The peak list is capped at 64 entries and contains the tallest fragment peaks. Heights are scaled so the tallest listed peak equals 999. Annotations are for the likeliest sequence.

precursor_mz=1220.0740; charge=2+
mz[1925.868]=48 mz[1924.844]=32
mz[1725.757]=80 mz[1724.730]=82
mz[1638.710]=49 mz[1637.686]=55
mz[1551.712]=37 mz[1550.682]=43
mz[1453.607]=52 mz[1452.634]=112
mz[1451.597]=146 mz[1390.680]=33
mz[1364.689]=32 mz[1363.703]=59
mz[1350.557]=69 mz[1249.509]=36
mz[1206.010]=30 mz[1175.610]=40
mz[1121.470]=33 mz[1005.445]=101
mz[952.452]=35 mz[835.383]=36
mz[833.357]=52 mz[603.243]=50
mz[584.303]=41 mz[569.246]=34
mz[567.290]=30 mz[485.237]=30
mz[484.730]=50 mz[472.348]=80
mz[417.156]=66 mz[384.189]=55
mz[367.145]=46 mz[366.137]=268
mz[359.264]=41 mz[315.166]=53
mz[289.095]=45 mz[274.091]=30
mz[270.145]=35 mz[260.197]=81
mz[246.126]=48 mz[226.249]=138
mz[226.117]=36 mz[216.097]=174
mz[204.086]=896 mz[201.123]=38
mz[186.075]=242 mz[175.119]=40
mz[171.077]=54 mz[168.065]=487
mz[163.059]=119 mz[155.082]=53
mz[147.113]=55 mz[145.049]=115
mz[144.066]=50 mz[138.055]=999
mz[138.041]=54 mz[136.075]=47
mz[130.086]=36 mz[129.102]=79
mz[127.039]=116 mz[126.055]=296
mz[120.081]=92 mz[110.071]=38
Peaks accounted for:
y1 +R 175.12
y4 +YC[+57.0215]A 569.25
y6 +TY 833.36
y8 +TA 1005.45
y10 +ED 1249.51
y11 +T 1350.56
y12 +T 1451.60
y13 +V 1550.68
y14 +S 1637.69
y15 +S 1724.73
y17 +SL 1924.84
b2 +SQ 216.10
b3 +V 315.17
b4-H2O 384.19
b6-H2O 584.30
imm(Y) 136.08
Rank 1: SQVSLSLSSVTTEDTATYYC[+57.0215]AR
ID confidence: near certain, 99%
Elemental formula: C102H163N27O40S
Precursor error: +2.6 ppm
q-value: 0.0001
Precursor neutral mass: 2438.133 Da
Order taken from the database: S1-Q2, S4-L5, S6-L7, E13-D14, T15-A16, T17-Y18, Y19-A21

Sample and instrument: Peptides were generated by digestion with trypsin. The experiment used Orbitrap Exploris 480 as its mass spectrometer.